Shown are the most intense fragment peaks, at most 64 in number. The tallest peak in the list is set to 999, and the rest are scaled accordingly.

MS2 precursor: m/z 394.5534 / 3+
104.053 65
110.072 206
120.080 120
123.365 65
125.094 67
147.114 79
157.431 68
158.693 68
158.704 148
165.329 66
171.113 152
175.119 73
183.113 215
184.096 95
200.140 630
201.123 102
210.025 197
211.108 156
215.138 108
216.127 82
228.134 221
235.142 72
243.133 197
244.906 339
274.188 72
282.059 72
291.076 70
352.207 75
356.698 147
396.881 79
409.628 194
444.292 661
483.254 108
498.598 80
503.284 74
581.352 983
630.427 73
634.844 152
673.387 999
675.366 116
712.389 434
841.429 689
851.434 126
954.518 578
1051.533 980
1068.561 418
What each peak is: 175.119 y1 +R, 274.188 y2 +V, 444.292 y4 +AV, 581.352 y5 +H, 712.389 y6 +M, 356.698 y6^2, 841.429 y7 +E, 954.518 y8 +I, 1068.561 y9 +N, 228.134 b2 +LN, 1051.533 y9-17, 211.108 b2-17, 200.140 a2, 171.113 AV internal, 215.138 IE-28 internal, 243.133 IE internal, 104.053 imm(M), 110.072 imm(H)
Best hit: LNIEMHAVVR
Est. probability: 99%
Molecular formula: C51H88N16O14S
Monoisotopic mass: 1180.6387 Da
Error: -0.2 ppm
Share of listed intensity explained: 63%
Cleavages seen: 8 of 9
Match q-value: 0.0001
Protein match: Peroxisomal ATPase PEX1 (PEX1, O43933)
Organism: Homo sapiens
Order taken from the database: A7-V8

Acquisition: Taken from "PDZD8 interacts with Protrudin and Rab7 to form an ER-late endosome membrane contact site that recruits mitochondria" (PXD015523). Organism(s): Homo sapiens. Recorded for this sample: strain: HCT116; material: cells; treatment: DSP crosslinking; extract: immunoprecipitation, on-bead tryptic digest. Proteins were digested with trypsin. Instrument for these spectra: Q Exactive Plus. Where isotope peaks gave a fragment's charge, it was converted to its singly charged m/z.